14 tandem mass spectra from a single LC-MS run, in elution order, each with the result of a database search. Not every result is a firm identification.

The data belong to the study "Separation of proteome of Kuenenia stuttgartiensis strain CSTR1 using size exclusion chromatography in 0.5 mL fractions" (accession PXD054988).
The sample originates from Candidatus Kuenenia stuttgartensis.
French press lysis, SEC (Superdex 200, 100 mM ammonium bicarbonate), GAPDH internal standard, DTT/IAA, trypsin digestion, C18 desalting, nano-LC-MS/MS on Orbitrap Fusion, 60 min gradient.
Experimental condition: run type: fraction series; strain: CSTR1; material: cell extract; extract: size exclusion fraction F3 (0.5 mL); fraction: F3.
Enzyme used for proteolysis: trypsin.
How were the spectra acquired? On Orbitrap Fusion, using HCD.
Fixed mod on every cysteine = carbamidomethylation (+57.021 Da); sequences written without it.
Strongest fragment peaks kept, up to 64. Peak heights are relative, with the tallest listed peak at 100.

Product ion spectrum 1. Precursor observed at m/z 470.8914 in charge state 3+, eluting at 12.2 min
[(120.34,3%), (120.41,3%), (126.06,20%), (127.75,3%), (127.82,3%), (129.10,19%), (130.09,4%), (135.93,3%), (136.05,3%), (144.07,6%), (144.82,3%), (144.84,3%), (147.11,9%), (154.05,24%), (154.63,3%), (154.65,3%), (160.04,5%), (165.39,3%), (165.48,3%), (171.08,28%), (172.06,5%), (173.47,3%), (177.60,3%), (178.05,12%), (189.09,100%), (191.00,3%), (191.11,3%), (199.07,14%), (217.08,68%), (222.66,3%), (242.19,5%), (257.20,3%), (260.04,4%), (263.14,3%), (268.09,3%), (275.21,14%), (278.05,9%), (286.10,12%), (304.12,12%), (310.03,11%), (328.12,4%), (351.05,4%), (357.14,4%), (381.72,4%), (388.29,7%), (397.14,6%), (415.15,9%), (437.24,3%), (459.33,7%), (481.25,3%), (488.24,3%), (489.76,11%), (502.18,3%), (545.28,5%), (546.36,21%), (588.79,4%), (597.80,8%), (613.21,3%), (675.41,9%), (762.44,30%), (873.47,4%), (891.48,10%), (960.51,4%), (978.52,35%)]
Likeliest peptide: SESESESESALKK
Reliability: confident
Mods: none
Chemical formula: C56H95N15O27
Precursor error: +0.1 ppm
Bonds covered: 11 of 12
Interpreted peaks: y1 = 147.11, y2 = 275.21, y3 = 388.29, y4 = 459.33, y5 = 546.36, y6 = 675.41, y7 = 762.44, y7++ = 381.72, y8 = 891.48, y9 = 978.52, y9++ = 489.76, y11++ = 597.80, b2 = 217.08, b3 = 304.12, y1-H2O = 129.10, y1-NH3 = 130.09, y2-H2O = 257.20, y8-H2O = 873.47, y8-H2O++ = 437.24, y9-H2O = 960.51, y10-H2O++ = 545.28, y11-H2O++ = 588.79, b2-H2O = 199.07, b3-H2O = 286.10, b4-H2O = 415.15, b5-H2O = 502.18, a2 = 189.09, int LK = 242.19

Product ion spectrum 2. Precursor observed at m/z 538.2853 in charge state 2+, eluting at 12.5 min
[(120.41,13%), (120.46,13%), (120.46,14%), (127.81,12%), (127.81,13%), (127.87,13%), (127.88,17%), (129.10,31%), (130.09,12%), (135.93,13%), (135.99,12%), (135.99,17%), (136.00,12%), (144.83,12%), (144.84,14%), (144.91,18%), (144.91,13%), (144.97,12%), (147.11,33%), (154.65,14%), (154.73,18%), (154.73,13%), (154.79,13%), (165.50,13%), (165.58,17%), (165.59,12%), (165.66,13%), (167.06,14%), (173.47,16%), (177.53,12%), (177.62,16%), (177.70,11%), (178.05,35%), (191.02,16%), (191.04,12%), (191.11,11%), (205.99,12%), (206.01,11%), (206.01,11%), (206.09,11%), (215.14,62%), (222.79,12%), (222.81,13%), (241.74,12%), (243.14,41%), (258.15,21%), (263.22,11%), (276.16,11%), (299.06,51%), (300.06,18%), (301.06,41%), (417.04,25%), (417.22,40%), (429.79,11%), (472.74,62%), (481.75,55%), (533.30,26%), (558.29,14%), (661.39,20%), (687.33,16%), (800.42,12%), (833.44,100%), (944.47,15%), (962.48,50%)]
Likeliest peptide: IEGDKSAVEK
Reliability: probable
Mods: none
Chemical formula: C45H78N12O18
Precursor error: +0.3 ppm
Bonds covered: 6 of 9
Organism: Kuenenia stuttgartiensis
Interpreted peaks: y1 = 147.11, y2 = 276.16, y5 = 533.30, y6 = 661.39, y8 = 833.44, y8++ = 417.22, y9 = 962.48, y9++ = 481.75, b2 = 243.14, b8 = 800.42, y1-H2O = 129.10, y1-NH3 = 130.09, y2-H2O = 258.15, y9-H2O = 944.47, y9-H2O++ = 472.74, a2 = 215.14

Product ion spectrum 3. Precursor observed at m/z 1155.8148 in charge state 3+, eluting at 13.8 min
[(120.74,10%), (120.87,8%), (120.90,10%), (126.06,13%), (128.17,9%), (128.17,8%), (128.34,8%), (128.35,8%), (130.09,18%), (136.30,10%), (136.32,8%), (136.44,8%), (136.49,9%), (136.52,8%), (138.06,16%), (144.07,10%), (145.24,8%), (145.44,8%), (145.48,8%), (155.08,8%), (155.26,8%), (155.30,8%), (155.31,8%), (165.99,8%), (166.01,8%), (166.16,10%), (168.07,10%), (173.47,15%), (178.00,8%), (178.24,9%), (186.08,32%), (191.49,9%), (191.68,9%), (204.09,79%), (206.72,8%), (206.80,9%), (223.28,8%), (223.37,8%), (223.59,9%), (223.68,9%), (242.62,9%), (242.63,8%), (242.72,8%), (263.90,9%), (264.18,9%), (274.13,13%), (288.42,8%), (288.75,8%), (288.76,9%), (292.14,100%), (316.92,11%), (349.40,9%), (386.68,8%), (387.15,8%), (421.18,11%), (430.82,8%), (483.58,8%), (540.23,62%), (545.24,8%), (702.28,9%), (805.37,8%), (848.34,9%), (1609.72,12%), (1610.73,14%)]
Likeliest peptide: none found

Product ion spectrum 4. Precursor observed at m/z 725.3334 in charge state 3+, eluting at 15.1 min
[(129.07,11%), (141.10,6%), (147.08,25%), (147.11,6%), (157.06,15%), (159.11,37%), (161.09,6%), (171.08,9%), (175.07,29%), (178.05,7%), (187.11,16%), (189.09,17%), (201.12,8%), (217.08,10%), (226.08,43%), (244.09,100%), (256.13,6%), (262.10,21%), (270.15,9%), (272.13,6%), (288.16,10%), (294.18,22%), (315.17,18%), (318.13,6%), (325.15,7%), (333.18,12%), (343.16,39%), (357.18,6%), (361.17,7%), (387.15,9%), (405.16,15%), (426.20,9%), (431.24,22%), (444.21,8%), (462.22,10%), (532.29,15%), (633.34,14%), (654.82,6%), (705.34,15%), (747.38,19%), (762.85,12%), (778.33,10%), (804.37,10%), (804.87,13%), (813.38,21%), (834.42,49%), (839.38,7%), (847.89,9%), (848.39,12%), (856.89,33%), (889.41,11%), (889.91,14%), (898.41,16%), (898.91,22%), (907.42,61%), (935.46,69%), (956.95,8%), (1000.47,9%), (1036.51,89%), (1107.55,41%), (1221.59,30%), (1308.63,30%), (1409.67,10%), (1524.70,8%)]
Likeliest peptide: unassigned

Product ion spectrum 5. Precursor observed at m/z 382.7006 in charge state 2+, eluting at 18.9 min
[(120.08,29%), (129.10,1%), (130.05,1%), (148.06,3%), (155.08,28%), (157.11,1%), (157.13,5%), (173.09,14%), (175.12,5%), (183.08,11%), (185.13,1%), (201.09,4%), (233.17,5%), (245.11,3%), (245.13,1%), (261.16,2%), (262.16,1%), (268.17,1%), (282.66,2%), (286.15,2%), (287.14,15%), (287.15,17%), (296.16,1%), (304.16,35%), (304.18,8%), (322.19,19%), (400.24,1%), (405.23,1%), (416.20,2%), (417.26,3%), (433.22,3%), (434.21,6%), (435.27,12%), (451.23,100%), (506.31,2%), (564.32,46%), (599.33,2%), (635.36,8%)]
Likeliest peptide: none found

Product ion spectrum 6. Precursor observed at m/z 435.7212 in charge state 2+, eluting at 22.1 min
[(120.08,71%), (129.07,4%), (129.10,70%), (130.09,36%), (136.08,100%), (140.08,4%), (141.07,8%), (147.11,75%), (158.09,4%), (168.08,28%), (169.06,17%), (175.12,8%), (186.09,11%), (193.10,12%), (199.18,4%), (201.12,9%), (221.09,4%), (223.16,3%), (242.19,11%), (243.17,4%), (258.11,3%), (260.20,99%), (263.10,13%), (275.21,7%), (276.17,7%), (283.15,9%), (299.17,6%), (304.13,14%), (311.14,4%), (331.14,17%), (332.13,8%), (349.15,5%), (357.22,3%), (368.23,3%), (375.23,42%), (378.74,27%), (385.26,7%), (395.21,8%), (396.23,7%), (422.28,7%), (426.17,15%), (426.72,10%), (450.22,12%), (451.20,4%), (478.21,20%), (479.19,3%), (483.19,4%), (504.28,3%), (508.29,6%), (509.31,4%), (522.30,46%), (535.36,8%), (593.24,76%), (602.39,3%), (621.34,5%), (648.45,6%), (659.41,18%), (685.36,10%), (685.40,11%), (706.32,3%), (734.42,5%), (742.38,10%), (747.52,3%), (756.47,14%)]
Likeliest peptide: unknown

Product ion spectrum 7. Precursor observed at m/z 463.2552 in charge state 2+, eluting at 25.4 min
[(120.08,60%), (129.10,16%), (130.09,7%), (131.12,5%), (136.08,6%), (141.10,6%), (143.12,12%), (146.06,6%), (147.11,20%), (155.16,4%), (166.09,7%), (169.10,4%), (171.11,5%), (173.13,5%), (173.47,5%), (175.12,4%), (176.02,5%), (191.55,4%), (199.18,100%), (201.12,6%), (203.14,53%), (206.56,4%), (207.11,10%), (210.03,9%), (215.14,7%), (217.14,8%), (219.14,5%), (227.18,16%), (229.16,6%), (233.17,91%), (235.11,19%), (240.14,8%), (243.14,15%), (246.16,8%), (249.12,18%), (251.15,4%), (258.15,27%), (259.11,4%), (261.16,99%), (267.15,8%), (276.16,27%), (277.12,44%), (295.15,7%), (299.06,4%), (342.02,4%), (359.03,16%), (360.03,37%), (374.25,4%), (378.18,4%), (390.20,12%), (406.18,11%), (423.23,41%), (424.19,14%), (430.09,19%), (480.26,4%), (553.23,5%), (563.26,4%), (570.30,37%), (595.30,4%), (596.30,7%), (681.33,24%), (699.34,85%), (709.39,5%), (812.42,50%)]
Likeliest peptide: IIEFFEK
Reliability: probable
Not ruled out: LLEFFEK, unlikely
Leucine and isoleucine cannot be told apart here.
Mods: none
Chemical formula: C46H68N8O12
Precursor error: +0.2 ppm
Bonds covered: 6 of 6
Interpreted peaks for the leading candidate: y1 = 147.11, y2 = 276.16, y3 = 423.23, y4 = 570.30, y5 = 699.34, y6 = 812.42, b2 = 227.18, y1-H2O = 129.10, y1-NH3 = 130.09, y2-H2O = 258.15, y5-H2O = 681.33, a2 = 199.18, int IE-CO = 215.14, int IE = 243.14, int EF-CO = 249.12, int EF-H2O = 259.11, int FF-CO = 267.15, int EF = 277.12, int FF = 295.15, int IEF = 390.20, int EFF-H2O = 406.18, int EFF = 424.19, int EFFE = 553.23, imm. F = 120.08

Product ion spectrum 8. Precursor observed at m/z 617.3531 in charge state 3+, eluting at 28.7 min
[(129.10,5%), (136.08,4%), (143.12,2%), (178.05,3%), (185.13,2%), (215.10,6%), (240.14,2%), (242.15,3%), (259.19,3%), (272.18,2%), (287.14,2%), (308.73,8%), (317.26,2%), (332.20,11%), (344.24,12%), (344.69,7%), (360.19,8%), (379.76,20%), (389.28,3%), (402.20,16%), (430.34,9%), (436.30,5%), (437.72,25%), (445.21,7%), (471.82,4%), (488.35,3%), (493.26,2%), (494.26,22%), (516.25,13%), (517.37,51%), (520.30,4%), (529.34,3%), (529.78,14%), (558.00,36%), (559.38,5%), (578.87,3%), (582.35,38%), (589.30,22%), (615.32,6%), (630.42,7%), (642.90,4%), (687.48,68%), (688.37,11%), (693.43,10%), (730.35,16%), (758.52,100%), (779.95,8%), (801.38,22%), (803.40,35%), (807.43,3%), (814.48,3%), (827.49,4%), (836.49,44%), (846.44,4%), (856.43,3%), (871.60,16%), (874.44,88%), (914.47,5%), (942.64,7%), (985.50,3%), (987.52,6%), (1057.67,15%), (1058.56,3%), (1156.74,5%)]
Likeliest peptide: unidentified

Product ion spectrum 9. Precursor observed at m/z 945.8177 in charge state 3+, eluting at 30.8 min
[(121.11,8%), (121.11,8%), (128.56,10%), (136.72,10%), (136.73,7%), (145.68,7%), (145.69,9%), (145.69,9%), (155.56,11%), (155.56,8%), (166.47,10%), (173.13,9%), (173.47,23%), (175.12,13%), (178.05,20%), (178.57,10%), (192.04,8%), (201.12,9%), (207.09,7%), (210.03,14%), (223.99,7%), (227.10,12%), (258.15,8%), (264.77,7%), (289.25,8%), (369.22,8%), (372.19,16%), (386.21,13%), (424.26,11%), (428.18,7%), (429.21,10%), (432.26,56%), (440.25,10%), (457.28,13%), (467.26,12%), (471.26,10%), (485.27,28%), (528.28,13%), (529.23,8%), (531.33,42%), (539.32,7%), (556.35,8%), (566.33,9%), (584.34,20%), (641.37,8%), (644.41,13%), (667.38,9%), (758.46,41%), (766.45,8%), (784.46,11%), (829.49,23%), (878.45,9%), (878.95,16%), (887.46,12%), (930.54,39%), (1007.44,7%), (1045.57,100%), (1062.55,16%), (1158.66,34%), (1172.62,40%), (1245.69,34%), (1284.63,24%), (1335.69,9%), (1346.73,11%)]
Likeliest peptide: no peptide assigned

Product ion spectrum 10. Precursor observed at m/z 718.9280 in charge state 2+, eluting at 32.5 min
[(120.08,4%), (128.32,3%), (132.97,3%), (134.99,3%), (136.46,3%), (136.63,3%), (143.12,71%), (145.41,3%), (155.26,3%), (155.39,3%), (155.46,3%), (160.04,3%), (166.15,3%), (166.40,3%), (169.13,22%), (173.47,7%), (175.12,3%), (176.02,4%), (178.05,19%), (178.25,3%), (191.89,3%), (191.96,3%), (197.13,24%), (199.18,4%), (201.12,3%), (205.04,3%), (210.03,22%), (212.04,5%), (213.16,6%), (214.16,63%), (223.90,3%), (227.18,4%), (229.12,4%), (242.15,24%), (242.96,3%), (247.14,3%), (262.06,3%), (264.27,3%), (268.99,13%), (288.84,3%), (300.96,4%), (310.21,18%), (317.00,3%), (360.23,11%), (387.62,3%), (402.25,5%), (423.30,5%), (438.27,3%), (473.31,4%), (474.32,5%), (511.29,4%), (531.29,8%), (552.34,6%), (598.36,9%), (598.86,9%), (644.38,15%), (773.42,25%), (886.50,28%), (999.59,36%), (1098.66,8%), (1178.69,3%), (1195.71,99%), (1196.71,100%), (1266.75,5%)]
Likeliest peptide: no peptide assigned

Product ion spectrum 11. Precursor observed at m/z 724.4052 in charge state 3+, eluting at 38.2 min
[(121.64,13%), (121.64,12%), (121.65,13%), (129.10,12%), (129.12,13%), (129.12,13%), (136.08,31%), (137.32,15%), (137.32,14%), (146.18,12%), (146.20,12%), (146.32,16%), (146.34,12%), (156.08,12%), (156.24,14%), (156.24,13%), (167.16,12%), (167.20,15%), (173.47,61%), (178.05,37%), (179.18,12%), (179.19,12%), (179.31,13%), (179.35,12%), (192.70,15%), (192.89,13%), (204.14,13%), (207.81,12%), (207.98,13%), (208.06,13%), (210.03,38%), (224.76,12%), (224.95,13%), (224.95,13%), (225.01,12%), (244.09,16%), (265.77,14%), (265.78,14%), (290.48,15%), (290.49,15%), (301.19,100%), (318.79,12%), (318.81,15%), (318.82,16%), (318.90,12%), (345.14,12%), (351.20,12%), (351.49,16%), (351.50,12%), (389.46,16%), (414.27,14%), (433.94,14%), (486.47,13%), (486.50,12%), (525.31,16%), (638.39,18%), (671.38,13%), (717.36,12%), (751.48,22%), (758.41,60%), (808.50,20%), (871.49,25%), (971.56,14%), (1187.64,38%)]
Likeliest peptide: TPLNVIIGYTDLLSEQLPGK
Reliability: confident
Mods: none
Chemical formula: C99H163N23O31
Precursor error: +2.4 ppm
Bonds covered: 12 of 19
Organism: Kuenenia stuttgartiensis
Interpreted peaks: y2 = 204.14, y3 = 301.19, y4 = 414.27, y6 = 671.38, y7 = 758.41, y8 = 871.49, b5 = 525.31, b6 = 638.39, b7 = 751.48, b8 = 808.50, b9 = 971.56, b11 = 1187.64, int SEQ = 345.14, imm. Y = 136.08

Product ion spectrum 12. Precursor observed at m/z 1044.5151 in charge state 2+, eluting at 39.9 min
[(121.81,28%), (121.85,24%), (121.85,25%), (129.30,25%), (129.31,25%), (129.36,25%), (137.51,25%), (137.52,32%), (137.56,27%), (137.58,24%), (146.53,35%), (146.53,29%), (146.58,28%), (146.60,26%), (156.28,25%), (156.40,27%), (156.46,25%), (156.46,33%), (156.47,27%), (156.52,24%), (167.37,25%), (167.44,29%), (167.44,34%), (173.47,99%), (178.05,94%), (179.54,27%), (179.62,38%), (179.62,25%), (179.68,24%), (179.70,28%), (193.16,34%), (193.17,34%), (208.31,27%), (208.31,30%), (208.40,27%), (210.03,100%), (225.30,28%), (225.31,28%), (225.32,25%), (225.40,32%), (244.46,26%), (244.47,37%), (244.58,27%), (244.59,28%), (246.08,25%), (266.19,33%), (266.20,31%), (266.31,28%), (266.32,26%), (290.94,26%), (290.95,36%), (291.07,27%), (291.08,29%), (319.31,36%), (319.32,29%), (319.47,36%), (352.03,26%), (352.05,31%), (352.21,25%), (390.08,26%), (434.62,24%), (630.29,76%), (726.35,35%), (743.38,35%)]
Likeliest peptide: unidentified

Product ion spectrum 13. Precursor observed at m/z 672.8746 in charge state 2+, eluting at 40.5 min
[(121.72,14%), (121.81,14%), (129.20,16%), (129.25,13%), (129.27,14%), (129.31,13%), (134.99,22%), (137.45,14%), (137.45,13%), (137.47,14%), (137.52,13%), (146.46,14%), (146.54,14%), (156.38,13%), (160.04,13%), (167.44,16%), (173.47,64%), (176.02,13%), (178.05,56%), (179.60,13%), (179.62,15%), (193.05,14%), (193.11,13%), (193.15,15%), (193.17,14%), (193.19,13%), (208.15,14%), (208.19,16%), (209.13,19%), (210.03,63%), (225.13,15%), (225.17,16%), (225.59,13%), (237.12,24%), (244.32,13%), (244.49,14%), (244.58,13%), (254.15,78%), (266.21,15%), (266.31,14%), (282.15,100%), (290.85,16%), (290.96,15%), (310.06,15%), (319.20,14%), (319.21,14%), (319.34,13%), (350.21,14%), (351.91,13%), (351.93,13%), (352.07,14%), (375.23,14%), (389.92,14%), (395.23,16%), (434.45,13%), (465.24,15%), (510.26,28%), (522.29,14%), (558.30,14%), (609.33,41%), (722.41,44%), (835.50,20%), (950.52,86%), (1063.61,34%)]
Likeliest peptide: (pyro)-QAVLDLADIYLK
Reliability: possible
Interpreted peaks: y6 = 722.41, y7 = 835.50, y8 = 950.52, y9 = 1063.61, b3 = 282.15, b4 = 395.23, b5 = 510.26, a3 = 254.15

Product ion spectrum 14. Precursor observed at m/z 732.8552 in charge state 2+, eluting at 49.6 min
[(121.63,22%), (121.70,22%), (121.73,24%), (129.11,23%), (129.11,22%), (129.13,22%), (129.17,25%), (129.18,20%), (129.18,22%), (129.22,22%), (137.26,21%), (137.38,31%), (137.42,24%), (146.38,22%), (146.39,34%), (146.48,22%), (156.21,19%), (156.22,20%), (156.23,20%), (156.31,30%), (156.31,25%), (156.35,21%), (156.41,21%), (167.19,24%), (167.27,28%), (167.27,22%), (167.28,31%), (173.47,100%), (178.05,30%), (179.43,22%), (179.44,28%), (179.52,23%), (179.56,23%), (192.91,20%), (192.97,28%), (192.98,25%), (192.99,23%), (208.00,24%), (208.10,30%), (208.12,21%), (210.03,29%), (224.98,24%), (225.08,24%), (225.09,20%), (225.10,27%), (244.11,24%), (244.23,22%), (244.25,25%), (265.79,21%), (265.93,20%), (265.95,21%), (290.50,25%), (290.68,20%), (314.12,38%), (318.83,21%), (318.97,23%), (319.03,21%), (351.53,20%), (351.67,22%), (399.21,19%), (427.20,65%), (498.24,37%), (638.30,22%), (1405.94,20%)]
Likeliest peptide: unknown